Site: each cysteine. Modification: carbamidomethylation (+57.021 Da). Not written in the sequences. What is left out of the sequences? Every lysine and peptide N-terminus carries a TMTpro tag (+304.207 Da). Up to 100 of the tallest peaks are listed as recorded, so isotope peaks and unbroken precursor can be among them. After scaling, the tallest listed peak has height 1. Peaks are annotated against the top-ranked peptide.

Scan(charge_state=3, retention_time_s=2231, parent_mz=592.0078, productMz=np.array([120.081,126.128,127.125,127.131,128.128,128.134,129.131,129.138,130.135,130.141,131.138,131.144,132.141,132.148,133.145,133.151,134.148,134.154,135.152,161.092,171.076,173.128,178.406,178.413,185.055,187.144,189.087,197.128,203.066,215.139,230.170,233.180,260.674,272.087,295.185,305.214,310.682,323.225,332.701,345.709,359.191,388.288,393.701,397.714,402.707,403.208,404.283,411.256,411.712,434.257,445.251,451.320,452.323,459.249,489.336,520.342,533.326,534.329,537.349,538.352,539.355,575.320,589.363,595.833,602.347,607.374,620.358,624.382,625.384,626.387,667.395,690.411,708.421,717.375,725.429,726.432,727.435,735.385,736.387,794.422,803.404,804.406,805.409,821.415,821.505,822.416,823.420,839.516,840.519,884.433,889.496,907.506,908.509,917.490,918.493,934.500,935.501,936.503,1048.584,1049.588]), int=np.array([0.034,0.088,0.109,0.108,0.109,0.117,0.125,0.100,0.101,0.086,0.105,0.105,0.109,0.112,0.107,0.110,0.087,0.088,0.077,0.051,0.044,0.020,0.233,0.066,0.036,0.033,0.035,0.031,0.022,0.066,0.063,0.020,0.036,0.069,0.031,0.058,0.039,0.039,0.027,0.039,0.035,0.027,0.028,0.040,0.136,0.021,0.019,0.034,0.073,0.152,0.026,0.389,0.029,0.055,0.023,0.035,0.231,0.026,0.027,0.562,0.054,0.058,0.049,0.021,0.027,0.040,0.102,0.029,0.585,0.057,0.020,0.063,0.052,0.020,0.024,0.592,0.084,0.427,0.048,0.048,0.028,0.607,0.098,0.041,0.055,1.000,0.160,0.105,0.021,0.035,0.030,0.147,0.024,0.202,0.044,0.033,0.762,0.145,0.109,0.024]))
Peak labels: reporter ion 126.128, reporter ion 127.125, reporter ion 127.131, reporter ion 128.128, reporter ion 128.134, reporter ion 129.131, reporter ion 129.138, reporter ion 130.135, reporter ion 130.141, reporter ion 131.138, reporter ion 131.144, reporter ion 132.141, reporter ion 132.148, reporter ion 133.145, reporter ion 133.151, reporter ion 134.148, reporter ion 134.154, reporter ion 135.152, int(TS-CO) 161.092, int(TS-H2O) 171.076, int(SD-H2O) 185.055, int(LT-CO) 187.144, int(TS) 189.087, int(LT-H2O) 197.128, int(SD) 203.066, int(LT) 215.139, y2-H2O^2 260.674, whole tag 305.214, y5-H2O^2 411.256, b1 434.257, y1 451.320, y1 isotope 452.323, y2-H2O 520.342, b2 533.326, b2 isotope 534.329, y2 538.352, y2 isotope 539.355, b3-H2O 602.347, y3-H2O 607.374, b3 620.358, y3 625.384, y3 isotope 626.387, y4-H2O 708.421, b4-H2O 717.375, y4 726.432, y4 isotope 727.435, b4 735.385, b4 isotope 736.387, a5 794.422, b5-H2O 804.406, b5-H2O isotope 805.409, y5-H2O 821.505, b5 822.416, b5 isotope 823.420, y5 839.516, y5 isotope 840.519, a6 907.506, a6 isotope 908.509, b6-H2O 917.490, b6-H2O isotope 918.493, b6 935.501, b6 isotope 936.503, b7 1048.584, b7 isotope 1049.588
Possible identities: {"EVSDSLLTSSK": "99%"}
Modifications: only the fixed ones
Calculated mass: 1773.0017 Da
Precursor error: -0.1 ppm
Share of listed intensity explained: 85%
Protein: Perilipin-2 (PLIN2, Q99541)
Protein positions: 365-375
Neutral mass: 1773.002 Da
Order not shown by the fragments: none

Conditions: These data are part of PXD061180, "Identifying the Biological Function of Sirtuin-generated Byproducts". This one is from Homo sapiens. Conditions of this sample: strain: HCT116; material: cell lysate; extract: soluble fraction after 48-58 °C heat gradient; multiplexed treatments: water control, O-acetyl-ADP-ribose, ADP-ribose, nicotinamide, NAD, AMP (1 mM each). Cleavage enzyme: trypsin. Setup: Orbitrap Fusion Lumos, HCD.